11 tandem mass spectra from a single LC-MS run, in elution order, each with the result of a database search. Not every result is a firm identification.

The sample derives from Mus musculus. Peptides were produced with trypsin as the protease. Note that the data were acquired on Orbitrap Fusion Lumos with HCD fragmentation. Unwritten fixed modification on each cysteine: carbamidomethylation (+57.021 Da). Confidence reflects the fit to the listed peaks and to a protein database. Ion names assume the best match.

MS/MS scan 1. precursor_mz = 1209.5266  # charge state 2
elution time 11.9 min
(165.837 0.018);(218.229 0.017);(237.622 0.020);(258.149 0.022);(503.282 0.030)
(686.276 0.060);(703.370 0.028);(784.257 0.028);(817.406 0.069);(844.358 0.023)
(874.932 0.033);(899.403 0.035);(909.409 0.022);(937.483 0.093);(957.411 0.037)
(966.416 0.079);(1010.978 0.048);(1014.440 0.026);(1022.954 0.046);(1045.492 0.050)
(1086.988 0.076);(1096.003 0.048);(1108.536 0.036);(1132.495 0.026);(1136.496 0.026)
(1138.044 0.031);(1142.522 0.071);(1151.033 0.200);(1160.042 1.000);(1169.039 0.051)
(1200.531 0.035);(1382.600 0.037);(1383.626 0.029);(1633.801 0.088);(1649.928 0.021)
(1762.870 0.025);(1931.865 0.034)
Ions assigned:
y4: 503.282
y6: 703.370
y8: 937.483
y14: 1633.801
y14^2+: 817.406
y15^2+: 874.932
y18^2+: 1010.978
b7: 784.257
y2-NH3: 258.149
y19-H3PO4^2+: 1045.492
b7-H3PO4: 686.276
b9-H3PO4: 899.403
b13-H3PO4: 1382.600
b18-H3PO4^2+: 966.416
b19-H3PO4^2+: 1022.954
b20-H3PO4^2+: 1086.988
p-H3PO4^2+: 1160.042
p-NH3^2+: 1200.531
First choice: TQS(+79.97)SGQDGRPQEEPHAEDLQK picked at isotope +1
Confidence in the match: 90%
Source protein: Phosphatidylinositol 4-phosphate 5-kinase type-1 gamma (Pip5k1c, O70161)
Position in protein: 552-572
Observed mass: 2417.039 Da (M+1 peak)

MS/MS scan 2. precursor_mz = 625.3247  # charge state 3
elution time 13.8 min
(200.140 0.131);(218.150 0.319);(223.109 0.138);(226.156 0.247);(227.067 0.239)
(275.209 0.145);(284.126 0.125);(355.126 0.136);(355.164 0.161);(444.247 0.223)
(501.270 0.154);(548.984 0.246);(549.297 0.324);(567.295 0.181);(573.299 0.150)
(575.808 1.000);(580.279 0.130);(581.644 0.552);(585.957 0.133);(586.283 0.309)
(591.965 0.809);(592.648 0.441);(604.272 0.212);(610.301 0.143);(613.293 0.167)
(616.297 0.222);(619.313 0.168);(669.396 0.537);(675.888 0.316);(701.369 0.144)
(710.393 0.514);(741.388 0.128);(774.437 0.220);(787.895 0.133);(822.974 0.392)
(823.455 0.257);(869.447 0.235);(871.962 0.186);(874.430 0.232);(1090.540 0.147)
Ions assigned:
y2: 218.150
y4: 444.247
y6: 669.396
y12^2+: 675.888
y15^2+: 871.962
y15^3+: 581.644
y2-H2O: 200.140
y13-H3PO4^2+: 710.393
y15-H3PO4^2+: 822.974
First choice: MPKS(+79.97)PVEEVKPKPEAK
Confidence in the match: 90%
Source protein: Neurofilament medium polypeptide (Nefm, P08553)
Position in protein: 607-622
Observed mass: 1872.952 Da

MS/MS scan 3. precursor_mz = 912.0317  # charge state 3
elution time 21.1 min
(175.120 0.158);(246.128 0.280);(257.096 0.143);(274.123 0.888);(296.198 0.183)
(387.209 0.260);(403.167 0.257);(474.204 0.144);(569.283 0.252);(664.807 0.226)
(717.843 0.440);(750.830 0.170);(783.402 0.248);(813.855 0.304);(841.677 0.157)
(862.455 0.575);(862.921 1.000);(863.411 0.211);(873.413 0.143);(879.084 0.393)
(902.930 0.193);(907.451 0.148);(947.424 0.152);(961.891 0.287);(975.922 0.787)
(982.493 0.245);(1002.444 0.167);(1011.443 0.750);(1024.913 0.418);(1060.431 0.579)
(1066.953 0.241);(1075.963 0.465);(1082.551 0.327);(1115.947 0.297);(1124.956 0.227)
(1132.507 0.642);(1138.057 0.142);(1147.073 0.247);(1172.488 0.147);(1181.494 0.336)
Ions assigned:
y1: 175.120
y5: 569.283
y12^2+: 664.807
y14^2+: 750.830
y18^2+: 961.891
b2: 274.123
b3: 387.209
y16-H3PO4^2+: 813.855
y20-H3PO4^2+: 1024.913
y21-H3PO4^2+: 1060.431
y22-H3PO4^2+: 1124.956
y23-H3PO4^2+: 1181.494
a2: 246.128
int(CLE): 403.167
int(CLEA): 474.204
First choice: ICLEAGS(+79.97)PTGS(+79.97)GDQSSRGEDAEGHR picked at isotope +1
Confidence in the match: 85%
Source protein: APC membrane recruitment protein 2 (Amer2, Q8CCJ4)
Position in protein: 274-298
Observed mass: 2733.073 Da (M+1 peak)

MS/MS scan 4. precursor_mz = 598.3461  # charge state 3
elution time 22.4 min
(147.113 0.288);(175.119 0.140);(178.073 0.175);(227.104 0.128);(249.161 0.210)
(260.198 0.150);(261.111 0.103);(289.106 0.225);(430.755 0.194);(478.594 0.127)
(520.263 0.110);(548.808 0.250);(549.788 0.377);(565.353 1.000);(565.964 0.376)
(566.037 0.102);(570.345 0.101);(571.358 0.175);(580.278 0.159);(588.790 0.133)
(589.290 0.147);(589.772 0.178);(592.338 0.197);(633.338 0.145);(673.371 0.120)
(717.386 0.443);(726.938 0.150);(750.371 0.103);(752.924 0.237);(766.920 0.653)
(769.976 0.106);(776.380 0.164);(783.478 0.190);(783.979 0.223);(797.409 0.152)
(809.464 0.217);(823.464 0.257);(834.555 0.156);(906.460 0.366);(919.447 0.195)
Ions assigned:
y1: 147.113
y2: 260.198
y8: 834.555
b10^2+: 633.338
b12^2+: 717.386
b13^2+: 766.920
b14^2+: 823.464
y14-H2O^2+: 809.464
b7-H3PO4^2+: 430.755
p-H3PO4^3+: 565.353
p-NH3^3+: 592.338
First choice: RPQRPRS(+79.97)PPLPAVIK picked at isotope +1
Confidence in the match: 50%
Observed mass: 1792.016 Da (M+1 peak)

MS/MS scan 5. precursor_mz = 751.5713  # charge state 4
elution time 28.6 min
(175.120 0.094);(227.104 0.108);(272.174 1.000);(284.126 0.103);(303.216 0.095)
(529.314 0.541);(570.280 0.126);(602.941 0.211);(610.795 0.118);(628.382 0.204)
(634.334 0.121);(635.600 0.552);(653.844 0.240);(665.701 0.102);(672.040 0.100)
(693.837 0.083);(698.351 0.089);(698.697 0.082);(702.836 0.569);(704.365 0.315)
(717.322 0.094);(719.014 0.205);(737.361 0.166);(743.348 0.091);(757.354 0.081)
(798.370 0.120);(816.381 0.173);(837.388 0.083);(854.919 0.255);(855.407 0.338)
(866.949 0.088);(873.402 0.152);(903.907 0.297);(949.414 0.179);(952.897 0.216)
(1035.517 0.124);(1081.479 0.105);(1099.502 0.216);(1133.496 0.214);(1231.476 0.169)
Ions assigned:
y1: 175.120
y2: 303.216
y4: 529.314
y5: 628.382
y17^2+: 952.897
y17^3+: 635.600
b8: 816.381
b9: 873.402
b11: 1099.502
y17-H3PO4^2+: 903.907
b8-H2O: 798.370
int(GPE): 284.126
First choice: EN(+0.98)GKSEAVGPEPGS(+79.97)S(+79.97)GEETSDAVVPEKR
Confidence in the match: 90%
Observed mass: 3002.256 Da

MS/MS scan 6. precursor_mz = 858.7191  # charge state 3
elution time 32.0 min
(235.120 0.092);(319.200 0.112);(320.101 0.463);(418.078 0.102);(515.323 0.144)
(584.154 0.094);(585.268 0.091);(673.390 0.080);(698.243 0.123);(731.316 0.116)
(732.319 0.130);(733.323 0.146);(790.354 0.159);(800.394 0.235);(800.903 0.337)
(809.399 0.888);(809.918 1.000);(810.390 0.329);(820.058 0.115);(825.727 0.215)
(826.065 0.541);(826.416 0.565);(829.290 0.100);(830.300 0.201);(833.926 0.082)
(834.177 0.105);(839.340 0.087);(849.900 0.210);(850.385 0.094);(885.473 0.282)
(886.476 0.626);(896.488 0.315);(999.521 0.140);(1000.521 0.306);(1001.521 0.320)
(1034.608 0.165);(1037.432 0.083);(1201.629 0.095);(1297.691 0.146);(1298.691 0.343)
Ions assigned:
y9: 896.488
b15^2+: 839.340
b14-H3PO4^2+: 733.323
b15-H3PO4^2+: 790.354
p-H3PO4^3+: 825.727
p-H3PO4^3+ isotope: 826.065
First choice: DGSTRLS(+79.97)LDDDGNHNPPSNPVTGK picked at isotope +1
Confidence in the match: 25%
Lower-ranked matches: DGS(+79.97)TRLSLDDDGNHNPPSNPVTGK picked at isotope +1 20%; DGST(+79.97)RLSLDDDGNHNPPSNPVTGK picked at isotope +1 10%
Positional isomers that this scan does not fully resolve.
Observed mass: 2573.135 Da (M+1 peak)

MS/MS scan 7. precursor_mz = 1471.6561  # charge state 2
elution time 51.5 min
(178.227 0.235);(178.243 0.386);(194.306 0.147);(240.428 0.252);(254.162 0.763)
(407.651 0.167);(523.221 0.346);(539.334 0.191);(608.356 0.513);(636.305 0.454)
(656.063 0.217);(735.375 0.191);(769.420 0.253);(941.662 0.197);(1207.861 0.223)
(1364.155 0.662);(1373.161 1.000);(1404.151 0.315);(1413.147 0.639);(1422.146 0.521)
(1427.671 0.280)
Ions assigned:
y4: 523.221
y5: 636.305
y6: 735.375
b2: 254.162
b5: 539.334
b6-H3PO4: 608.356
p-H3PO4^2+: 1422.146
First choice: RPVSVS(+79.97)PSSS(+79.97)QEISENQYAVICSEK picked at isotope +1
Confidence in the match: 25%
Lower-ranked matches: RPVSVS(+79.97)PSS(+79.97)SQEISENQYAVICSEK picked at isotope +1 25%; RPVSVS(+79.97)PS(+79.97)SSQEISENQYAVICSEK picked at isotope +1 20%; RPVSVS(+79.97)PSSSQEIS(+79.97)ENQYAVICSEK picked at isotope +1 5%
Positional isomers that this scan does not fully resolve.
Observed mass: 2941.298 Da (M+1 peak)

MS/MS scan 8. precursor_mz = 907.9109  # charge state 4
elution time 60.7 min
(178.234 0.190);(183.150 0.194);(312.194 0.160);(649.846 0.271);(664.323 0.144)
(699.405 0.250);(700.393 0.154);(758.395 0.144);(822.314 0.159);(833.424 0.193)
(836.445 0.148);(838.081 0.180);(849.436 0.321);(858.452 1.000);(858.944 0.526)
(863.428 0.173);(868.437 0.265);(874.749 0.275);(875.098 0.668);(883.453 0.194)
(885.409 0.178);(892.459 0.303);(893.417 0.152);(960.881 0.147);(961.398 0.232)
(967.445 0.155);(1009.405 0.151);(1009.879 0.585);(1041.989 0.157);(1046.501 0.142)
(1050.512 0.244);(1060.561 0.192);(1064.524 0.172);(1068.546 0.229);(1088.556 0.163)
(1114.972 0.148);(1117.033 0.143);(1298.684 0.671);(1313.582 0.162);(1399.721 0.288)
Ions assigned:
y6: 699.405
y9: 1088.556
y11: 1298.684
y11^2+: 649.846
y12: 1399.721
y18^2+: 1050.512
b8: 883.453
b14^2+: 822.314
b17^2+: 1009.879
b26^3+: 1009.405
y18-NH3^2+: 1041.989
int(PIT): 312.194
First choice: GIHNFRASGDY(+79.97)DN(+0.98)DCTNPITPLCTQPDQVIK picked at isotope +1
Confidence in the match: 55%
Lower-ranked matches: GIHN(+0.98)FRASGDY(+79.97)DNDCTNPITPLCTQPDQVIK picked at isotope +1 25%; GIHNFRASGDY(+79.97)DNDCTN(+0.98)PITPLCTQPDQVIK picked at isotope +1 5%
Source protein: WD repeat-containing protein 48 (Wdr48, Q8BH57)
Position in protein: 328-358
Observed mass: 3627.614 Da (M+1 peak)

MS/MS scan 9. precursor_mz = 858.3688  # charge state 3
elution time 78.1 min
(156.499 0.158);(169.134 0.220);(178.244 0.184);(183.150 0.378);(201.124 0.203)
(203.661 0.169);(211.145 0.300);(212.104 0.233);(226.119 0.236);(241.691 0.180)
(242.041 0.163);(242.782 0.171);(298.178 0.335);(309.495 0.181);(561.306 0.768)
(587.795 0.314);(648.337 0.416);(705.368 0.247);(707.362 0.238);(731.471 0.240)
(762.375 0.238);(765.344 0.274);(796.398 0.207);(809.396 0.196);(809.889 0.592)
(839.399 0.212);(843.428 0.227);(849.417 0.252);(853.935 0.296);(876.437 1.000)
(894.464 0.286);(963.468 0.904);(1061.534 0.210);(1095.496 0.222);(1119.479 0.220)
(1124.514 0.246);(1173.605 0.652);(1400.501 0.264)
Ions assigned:
y5: 561.306
y6: 648.337
y8: 876.437
y9: 963.468
y11: 1173.605
b12: 1400.501
int(PLS): 298.178
First choice: Y(+79.97)AYFN(+0.98)GCSSPTAPLSPMSPPGYK
Confidence in the match: 35%
Lower-ranked matches: YAYFNGCSS(+79.97)PTAPLSPMSPPGYK picked at isotope +1 15%
Observed mass: 2572.085 Da

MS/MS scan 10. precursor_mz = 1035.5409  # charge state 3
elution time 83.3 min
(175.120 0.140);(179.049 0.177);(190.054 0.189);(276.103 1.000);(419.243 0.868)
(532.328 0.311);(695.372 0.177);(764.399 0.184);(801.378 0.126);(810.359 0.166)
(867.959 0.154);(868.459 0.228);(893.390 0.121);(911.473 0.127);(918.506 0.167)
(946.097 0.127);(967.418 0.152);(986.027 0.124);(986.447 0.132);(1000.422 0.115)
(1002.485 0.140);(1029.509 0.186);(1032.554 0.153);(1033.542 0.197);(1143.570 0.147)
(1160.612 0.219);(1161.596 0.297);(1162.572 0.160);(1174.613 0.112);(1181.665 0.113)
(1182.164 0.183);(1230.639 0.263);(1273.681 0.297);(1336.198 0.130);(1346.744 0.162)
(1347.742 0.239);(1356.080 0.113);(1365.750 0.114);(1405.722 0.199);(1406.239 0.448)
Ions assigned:
y1: 179.049
y2: 276.103
b21^2+: 1230.639
b21-H3PO4^2+: 1181.665
b25-H3PO4^2+: 1365.750
b25-H2O^2+: 1405.722
b25-NH3^2+: 1406.239
p-NH3^3+: 1029.509
b21-H3PO4^2+ isotope: 1182.164
First choice: LKAEVSSSIYFHKPRES(+79.97)PPLLPLGTPC picked at isotope +1
Confidence in the match: 45%
Lower-ranked matches: LKAEVS(+79.97)SSIYFHKPRESPPLLPLGTPC picked at isotope +1 5%
Positional isomers that this scan does not fully resolve.
Observed mass: 3103.601 Da (M+1 peak)

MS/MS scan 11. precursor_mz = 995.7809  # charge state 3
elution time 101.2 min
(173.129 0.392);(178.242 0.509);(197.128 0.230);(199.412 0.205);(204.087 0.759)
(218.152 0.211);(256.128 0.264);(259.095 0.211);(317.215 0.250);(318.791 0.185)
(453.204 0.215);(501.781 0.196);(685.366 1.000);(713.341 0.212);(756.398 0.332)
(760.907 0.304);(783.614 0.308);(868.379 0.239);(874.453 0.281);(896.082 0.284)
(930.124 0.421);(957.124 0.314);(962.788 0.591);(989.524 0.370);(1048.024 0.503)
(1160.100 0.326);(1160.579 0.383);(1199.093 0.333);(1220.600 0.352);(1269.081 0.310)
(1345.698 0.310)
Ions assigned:
y2: 218.152
y3: 317.215
y8: 874.453
y9^2+: 501.781
y13^2+: 760.907
y17^2+: 989.524
y20^2+: 1160.100
p-H3PO4^3+: 962.788
First choice: S(+79.97)LMSS(+79.97)PEDLTKDFEELKAEEIDVAK picked at isotope +1
Confidence in the match: 55%
Lower-ranked matches: SLMS(+79.97)S(+79.97)PEDLTKDFEELKAEEIDVAK picked at isotope +1 15%; S(+79.97)LMS(+79.97)SPEDLTKDFEELKAEEIDVAK picked at isotope +1 15%
Positional isomers that this scan does not fully resolve.
Source protein: Microtubule-associated protein 1B (Map1b, P14873)
Position in protein: 825-849
Observed mass: 2984.321 Da (M+1 peak)